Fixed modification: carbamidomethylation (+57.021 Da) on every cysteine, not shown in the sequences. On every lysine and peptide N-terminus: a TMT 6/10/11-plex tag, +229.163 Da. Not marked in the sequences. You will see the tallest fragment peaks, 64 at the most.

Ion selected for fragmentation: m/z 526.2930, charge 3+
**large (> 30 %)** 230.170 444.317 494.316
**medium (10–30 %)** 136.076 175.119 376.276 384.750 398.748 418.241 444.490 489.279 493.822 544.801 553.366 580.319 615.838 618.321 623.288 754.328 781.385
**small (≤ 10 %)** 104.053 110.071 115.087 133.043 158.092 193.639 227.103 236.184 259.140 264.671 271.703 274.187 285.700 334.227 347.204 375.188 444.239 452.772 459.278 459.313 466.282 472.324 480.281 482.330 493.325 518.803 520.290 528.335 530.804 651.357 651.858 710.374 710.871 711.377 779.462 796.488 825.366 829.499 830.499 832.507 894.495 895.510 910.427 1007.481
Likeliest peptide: RLAPEYEAAATR [99%]
Calculated monoisotopic mass: 1575.8572 Da | Precursor error: -0.0 ppm | Share of listed intensity explained: 45% | Cleavages seen: 10 of 11 | Organism: Rattus norvegicus | Order not shown by the fragments: L2-A3
Assigned peaks:
- 136.076: immonium Y
- 158.092: y1-17
- 175.119: y1
- 193.639: b1^2
- 230.170: whole tag
- 259.140: y2-17
- 285.700: b3^2
- 334.227: b4^2
- 347.204: y3
- 398.748: b5^2
- 418.241: y4
- 480.281: b6^2
- 482.330: b2-17
- 489.279: y5
- 520.290: precursor-18^3
- 544.801: b7^2
- 553.366: b3-17
- 580.319: b8^2
- 615.838: b9^2
- 618.321: y6
- 651.357: b10^2
- 651.858: b10^2 iso1
- 779.462: b5-17
- 781.385: y7
- 796.488: b5
- 910.427: y8
- 1007.481: y9

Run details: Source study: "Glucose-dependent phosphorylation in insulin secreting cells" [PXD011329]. organism=Rattus norvegicus. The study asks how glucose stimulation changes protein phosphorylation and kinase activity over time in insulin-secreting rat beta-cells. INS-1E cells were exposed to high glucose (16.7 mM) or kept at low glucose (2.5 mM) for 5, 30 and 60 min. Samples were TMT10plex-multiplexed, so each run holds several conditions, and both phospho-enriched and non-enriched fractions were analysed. Conditions of this sample: strain: INS-1E; material: cell lysate; medium: Krebs-Ringer bicarbonate HEPES buffer; multiplexed conditions: high glucose 16.7 mM and low glucose 2.5 mM at 5, 30 and 60 min. Enzymatic digestion was performed using trypsin. Note that the instrument was LTQ Orbitrap Elite.